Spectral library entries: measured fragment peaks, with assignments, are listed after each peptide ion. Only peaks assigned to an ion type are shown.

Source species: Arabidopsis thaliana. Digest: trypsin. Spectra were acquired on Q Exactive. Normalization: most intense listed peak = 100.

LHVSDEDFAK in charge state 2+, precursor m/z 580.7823
147.113 Th, 18 <y(1)>
187.107 Th, 3 <int VS>
209.139 Th, 14 <int HV-CO>
217.081 Th, 4 <int DE-CO>
218.150 Th, 6 <y(2)>
223.156 Th, 24 <a(2)>
237.135 Th, 12 <int HV>
245.076 Th, 5 <int DE>
251.150 Th, 91 <b(2)>
350.219 Th, 26 <b(3)>
365.218 Th, 16 <y(3)>
439.194 Th, 6 <int HVSD>
447.137 Th, 11 <int SDED>
480.247 Th, 7 <y(4)>
515.237 Th, 6 <y(9)-H2O++>
524.240 Th, 73 <y(9)++>
609.289 Th, 10 <y(5)>
796.345 Th, 11 <b(7)>
811.341 Th, 61 <y(7)>
910.414 Th, 100 <y(8)>
Estimated probability: 99%

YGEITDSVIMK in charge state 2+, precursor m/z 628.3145
147.113 Th, 13 <y(1)>
187.072 Th, 6 <int GE>
193.098 Th, 13 <a(2)>
197.128 Th, 12 <int IT-H2O>
215.138 Th, 13 <int IT>
217.081 Th, 5 <int TD>
221.091 Th, 71 <b(2)>
243.133 Th, 6 <int EI>
278.151 Th, 25 <y(2)>
286.103 Th, 6 <int TDS-H2O>
300.156 Th, 6 <int GEI>
302.133 Th, 5 <int DSV>
304.113 Th, 6 <int TDS>
322.140 Th, 10 <a(3)>
350.134 Th, 78 <b(3)>
391.237 Th, 25 <y(3)>
403.182 Th, 12 <int TDSV>
435.224 Th, 7 <a(4)>
463.216 Th, 6 <b(4)>
577.334 Th, 27 <y(5)>
692.364 Th, 26 <y(6)>
793.409 Th, 100 <y(7)>
906.493 Th, 49 <y(8)>
1035.527 Th, 18 <y(9)>
1092.556 Th, 58 <y(10)>
Estimated probability: 99%

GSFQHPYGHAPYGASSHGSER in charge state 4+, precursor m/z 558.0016
158.093 Th, 5 <y(1)-NH3>
175.119 Th, 13 <y(1)>
195.088 Th, 8 <int GH>
233.129 Th, 34 <int PY-CO>
261.123 Th, 7 <int PY>
266.125 Th, 6 <int QH>
274.120 Th, 6 <b(3)-H2O>
276.133 Th, 7 <int FQ>
293.141 Th, 11 <y(5)++>
336.660 Th, 6 <y(6)++>
383.176 Th, 28 <y(11)+++>
444.202 Th, 34 <y(9)++>
448.214 Th, 44 <y(4)>
506.225 Th, 35 <b(9)++>
525.734 Th, 47 <y(10)++>
541.745 Th, 26 <b(10)++>
565.255 Th, 11 <y(11)-H2O++>
574.261 Th, 100 <y(11)++>
585.277 Th, 19 <y(5)>
609.782 Th, 18 <y(12)++>
672.313 Th, 16 <y(6)>
759.343 Th, 19 <y(7)>
836.865 Th, 9 <y(16)++>
874.387 Th, 12 <b(8)>
887.395 Th, 50 <y(9)>
1050.466 Th, 32 <y(10)>
1147.512 Th, 11 <y(11)>
Estimated probability: 99%

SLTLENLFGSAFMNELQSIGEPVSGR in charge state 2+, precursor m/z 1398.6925
173.128 Th, 4 <a(2)>
175.118 Th, 11 <y(1)>
215.139 Th, 6 <int LT>
232.139 Th, 8 <y(2)>
243.132 Th, 4 <int LE>
284.160 Th, 6 <b(3)-H2O>
319.170 Th, 18 <y(3)>
357.174 Th, 14 <int LEN>
515.291 Th, 100 <y(5)>
526.286 Th, 9 <b(5)-H2O>
544.304 Th, 7 <b(5)>
644.335 Th, 10 <y(6)>
683.333 Th, 7 <y(7)-H2O>
701.353 Th, 90 <y(7)>
754.396 Th, 10 <b(7)-NH3>
771.417 Th, 17 <b(7)>
814.433 Th, 16 <y(8)>
883.460 Th, 9 <y(9)-H2O>
901.467 Th, 52 <y(9)>
1029.524 Th, 20 <y(10)>
1142.606 Th, 18 <y(11)>
1271.642 Th, 16 <y(12)>
1280.636 Th, 13 <b(12)>
1298.635 Th, 8 <y(24)++>
1385.683 Th, 39 <y(13)>
1516.725 Th, 38 <y(14)>
1663.799 Th, 53 <y(15)>
1734.842 Th, 40 <y(16)>
1878.900 Th, 87 <y(18)>
Estimated probability: 99%

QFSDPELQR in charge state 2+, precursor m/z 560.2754
175.120 Th, 12 <y(1)>
199.108 Th, 2 <int PE-CO>
227.103 Th, 4 <int PE>
248.140 Th, 12 <a(2)>
258.123 Th, 9 <b(2)-H2O>
259.107 Th, 7 <b(2)-NH3>
276.135 Th, 3 <b(2)>
286.152 Th, 2 <y(2)-NH3>
303.179 Th, 6 <y(2)>
321.683 Th, 18 <y(5)++>
345.158 Th, 3 <b(3)-H2O>
346.139 Th, 4 <b(3)-NH3>
416.263 Th, 12 <y(3)>
460.183 Th, 21 <b(4)-H2O>
461.172 Th, 2 <b(4)-NH3>
545.304 Th, 4 <y(4)>
551.270 Th, 39 <p-H2O++>
642.358 Th, 100 <y(5)>
757.386 Th, 8 <y(6)>
844.420 Th, 28 <y(7)>
991.481 Th, 4 <y(8)>
Estimated probability: 99%